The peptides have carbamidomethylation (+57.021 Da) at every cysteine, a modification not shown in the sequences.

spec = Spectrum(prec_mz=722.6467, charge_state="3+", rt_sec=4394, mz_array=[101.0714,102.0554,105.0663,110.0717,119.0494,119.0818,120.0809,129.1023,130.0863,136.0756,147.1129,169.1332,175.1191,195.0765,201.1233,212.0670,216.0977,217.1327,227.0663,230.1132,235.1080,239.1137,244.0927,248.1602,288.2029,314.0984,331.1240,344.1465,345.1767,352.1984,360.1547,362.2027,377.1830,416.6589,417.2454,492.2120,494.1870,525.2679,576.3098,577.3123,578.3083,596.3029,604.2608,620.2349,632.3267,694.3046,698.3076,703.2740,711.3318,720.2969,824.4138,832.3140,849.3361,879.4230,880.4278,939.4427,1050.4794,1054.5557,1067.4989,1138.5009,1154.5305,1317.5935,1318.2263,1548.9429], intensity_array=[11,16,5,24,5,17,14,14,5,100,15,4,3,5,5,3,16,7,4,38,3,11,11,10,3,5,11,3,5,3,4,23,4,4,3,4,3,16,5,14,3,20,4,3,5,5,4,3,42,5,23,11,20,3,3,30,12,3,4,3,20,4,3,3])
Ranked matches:
- TQFN[Deamidated]NNEYSQDLDAYNTK (confidence 0.85)
- TQFNN[Deamidated]NEYSQDLDAYNTK (confidence 0.05)
Mods: deamidation on N4; Formula: C92H132N24O37; Share of listed intensity explained: 76%; Backbone bonds with an ion: 15 of 17; Neutral mass: 2164.918 Da
Ions assigned, taking the likeliest candidate: 147.11 -> y1+ | 248.16 -> y2+ | 362.20 -> y3+ | 525.27 -> y4+ | 596.30 -> y5+ | 711.33 -> y6+ | 824.41 -> y7+ | 939.44 -> y8+ | 1067.50 -> y9+ | 1154.53 -> y10+ | 1317.59 -> y11+ | 230.11 -> b2+ | 377.18 -> b3+ | 492.21 -> b4+ | 720.30 -> b6+ | 849.34 -> b7+ | 129.10 -> y1-H2O+ | 130.09 -> y1-NH3+ | 345.18 -> y3-NH3+ | 694.30 -> y6-NH3+ | 1050.48 -> y9-NH3+ | 360.15 -> b3-NH3+ | 703.27 -> b6-NH3+ | 832.31 -> b7-NH3+ | 216.10 -> internal SQ | 235.11 -> internal AY | 244.09 -> internal NE | 331.12 -> internal SQD | 344.15 -> internal DLD | 494.19 -> internal NEYS | 101.07 -> immonium Q | 102.06 -> immonium E | 120.08 -> immonium F | 136.08 -> immonium Y

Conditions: Source organism: Homo sapiens. Sample details: extract: depleted plasma, basic reversed-phase peptide fraction; fraction: 4. Proteins were proteolysed with trypsin. The peptide ions were fragmented by HCD.